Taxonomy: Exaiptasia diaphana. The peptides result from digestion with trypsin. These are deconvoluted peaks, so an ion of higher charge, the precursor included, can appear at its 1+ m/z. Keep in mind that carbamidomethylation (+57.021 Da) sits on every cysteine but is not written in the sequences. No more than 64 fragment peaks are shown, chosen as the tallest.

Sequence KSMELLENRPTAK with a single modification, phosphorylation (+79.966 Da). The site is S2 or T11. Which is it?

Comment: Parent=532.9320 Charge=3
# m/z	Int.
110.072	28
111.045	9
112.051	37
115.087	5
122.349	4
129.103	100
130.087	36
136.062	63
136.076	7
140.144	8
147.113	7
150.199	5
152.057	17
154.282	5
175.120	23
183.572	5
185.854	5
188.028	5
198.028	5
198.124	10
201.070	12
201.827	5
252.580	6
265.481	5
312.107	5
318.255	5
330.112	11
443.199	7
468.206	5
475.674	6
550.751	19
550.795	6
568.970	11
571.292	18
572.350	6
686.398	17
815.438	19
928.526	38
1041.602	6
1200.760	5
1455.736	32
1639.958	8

Supporting ion data: y6 at 686.398, y7 at 815.438 and y8 at 928.526. Fit: S2, not T11. Site: S2. Peptide: KS[Phospho]MELLENRPTAK.

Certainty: 0.99
Ions assigned:
y1-H2O: 129.103
y1-NH3: 130.087
y1: 147.113
b2-H3PO4: 198.124
b5-H3PO4: 571.292
y5: 572.350
y6: 686.398
y7: 815.438
y8: 928.526
y9: 1041.602